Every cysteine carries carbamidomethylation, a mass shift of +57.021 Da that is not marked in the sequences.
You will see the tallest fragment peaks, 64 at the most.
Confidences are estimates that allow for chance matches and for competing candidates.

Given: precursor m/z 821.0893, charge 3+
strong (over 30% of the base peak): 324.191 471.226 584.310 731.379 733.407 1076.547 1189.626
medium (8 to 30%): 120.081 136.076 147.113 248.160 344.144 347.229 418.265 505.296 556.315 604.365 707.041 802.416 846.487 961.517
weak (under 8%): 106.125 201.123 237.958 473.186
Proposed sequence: [Gln->pyro-Glu]-QVIM[Oxidation]IFAGNEGLLDDIEVSAVTK
P(correct): 0.99
PTMs: cyclisation to pyroglutamate on the N-terminus and oxidation on M4 | Theoretical neutral mass: 2460.2458 Da | Share of listed intensity explained: 94% | Backbone bonds with an ion: 16 of 22 | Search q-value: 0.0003 | Observed mass: 2460.246 Da | Residues whose order the peaks leave open: Q1-I3, G8-L12
Explained peaks: imm F = 120.081, y1 = 147.113, y4-NH3++ = 201.123, y2 = 248.160, b3 = 324.191, int. LDD = 344.144, y3 = 347.229, y4 = 418.265, b4 = 471.226, int. DDIE = 473.186, y5 = 505.296, a5 = 556.315, b5 = 584.310, y6 = 604.365, b6 = 731.379, y7 = 733.407, b7 = 802.416, y8 = 846.487, y9 = 961.517, y10 = 1076.547, y11 = 1189.626

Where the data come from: Cleavage enzyme: trypsin.